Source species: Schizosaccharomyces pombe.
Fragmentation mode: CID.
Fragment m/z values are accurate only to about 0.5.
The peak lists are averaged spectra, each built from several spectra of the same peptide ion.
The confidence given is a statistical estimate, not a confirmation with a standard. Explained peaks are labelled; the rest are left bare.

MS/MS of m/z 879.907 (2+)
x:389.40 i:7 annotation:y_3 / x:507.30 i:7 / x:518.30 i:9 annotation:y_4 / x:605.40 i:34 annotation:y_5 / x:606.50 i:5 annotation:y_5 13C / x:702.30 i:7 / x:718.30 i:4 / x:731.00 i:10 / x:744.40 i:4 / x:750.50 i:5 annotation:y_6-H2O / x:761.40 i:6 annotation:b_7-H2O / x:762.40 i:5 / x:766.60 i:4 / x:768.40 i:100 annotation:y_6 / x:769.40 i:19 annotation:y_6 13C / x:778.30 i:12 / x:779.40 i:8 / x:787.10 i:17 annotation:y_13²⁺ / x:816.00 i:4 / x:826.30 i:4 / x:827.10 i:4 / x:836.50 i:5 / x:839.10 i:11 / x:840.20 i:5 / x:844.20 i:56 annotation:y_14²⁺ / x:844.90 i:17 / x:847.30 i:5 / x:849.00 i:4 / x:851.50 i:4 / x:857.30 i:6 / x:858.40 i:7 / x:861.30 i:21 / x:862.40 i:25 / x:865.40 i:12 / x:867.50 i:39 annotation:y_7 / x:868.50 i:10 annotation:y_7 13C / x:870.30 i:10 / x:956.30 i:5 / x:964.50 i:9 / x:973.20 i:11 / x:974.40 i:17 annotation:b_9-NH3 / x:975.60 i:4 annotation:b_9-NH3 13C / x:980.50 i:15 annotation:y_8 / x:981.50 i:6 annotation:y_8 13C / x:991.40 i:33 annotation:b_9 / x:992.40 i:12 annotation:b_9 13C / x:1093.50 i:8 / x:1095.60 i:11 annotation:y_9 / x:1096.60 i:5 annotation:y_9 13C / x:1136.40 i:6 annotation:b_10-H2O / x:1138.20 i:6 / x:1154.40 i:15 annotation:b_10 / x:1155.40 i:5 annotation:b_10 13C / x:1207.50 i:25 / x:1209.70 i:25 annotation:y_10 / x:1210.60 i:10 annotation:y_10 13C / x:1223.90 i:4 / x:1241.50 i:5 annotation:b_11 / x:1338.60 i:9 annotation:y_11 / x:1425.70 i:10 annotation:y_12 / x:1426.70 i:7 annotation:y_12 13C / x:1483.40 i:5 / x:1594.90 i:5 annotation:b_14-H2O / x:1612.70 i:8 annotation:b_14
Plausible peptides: {"ADFSENDLVYSELEK": "99%"}
Formula: C77H115N17O30; Monoisotopic mass: 1757.7996 Da; Matched intensity: 65%; Protein's organism: Schizosaccharomyces pombe; Order not shown by the fragments: L13-E14